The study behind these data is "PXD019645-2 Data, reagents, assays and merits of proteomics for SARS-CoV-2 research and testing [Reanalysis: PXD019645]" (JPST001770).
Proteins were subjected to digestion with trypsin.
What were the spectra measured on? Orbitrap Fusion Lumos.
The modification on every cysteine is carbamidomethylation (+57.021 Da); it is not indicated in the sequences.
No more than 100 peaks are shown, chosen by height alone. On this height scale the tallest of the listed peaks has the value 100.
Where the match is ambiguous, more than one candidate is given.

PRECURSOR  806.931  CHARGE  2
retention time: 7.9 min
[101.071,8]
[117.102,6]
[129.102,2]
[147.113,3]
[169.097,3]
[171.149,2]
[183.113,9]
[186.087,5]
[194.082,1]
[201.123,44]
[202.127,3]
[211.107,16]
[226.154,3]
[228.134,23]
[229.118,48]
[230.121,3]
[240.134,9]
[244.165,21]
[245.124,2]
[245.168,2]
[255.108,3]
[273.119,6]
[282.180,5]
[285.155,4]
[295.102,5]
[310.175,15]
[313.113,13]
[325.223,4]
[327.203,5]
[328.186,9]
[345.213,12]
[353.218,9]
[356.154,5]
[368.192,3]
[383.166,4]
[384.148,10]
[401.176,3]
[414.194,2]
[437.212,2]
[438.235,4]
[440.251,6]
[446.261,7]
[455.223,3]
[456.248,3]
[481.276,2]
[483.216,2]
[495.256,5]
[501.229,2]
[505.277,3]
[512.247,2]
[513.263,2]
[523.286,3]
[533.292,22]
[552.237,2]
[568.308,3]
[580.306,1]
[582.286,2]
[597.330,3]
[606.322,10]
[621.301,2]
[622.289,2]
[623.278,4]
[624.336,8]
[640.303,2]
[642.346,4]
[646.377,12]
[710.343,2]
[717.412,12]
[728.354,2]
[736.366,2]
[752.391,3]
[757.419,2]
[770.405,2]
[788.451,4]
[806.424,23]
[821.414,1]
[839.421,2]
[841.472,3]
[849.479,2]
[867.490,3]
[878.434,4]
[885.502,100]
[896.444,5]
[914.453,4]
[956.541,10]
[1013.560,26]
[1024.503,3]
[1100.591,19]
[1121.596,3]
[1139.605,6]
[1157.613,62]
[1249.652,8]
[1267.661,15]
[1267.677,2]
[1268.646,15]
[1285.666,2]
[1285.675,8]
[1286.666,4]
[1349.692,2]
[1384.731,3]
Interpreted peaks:
101.071 imm. Q
129.102 y1-H2O
147.113 y1
169.097 int AP
186.087 int QG
201.123 a2
202.127 a2 isotope
211.107 b2-H2O
226.154 y2-H2O
228.134 int VQ
229.118 b2
230.121 b2 isotope
240.134 int APA
244.165 y2
245.168 y2 isotope
255.108 int QGS-H2O
273.119 int QGS
285.155 int VQG
310.175 b3-H2O
327.203 y3-H2O
328.186 b3
345.213 y3
353.218 int PAAL
438.235 b4-H2O
440.251 int PAALS
446.261 y4
456.248 b4
495.256 b5-H2O
513.263 b5
533.292 y5
582.286 b6-H2O
646.377 y6
710.343 b8-H2O
717.412 y7
728.354 b8
788.451 y8
867.490 y9-H2O
878.434 b10-H2O
885.502 y9
896.444 b10
956.541 y10
1013.560 y11
1100.591 y12
1139.605 y13-H2O
1157.613 y13
1267.661 y14-H2O
1268.646 b14
1285.675 y14
1384.731 y15
Interpretation: EVVQGSGAPAALSTTPK, 0.99
PTMs: none; Molecular formula: C69H117N19O25; Share of listed intensity explained: 75%; Bond coverage: 15 of 16; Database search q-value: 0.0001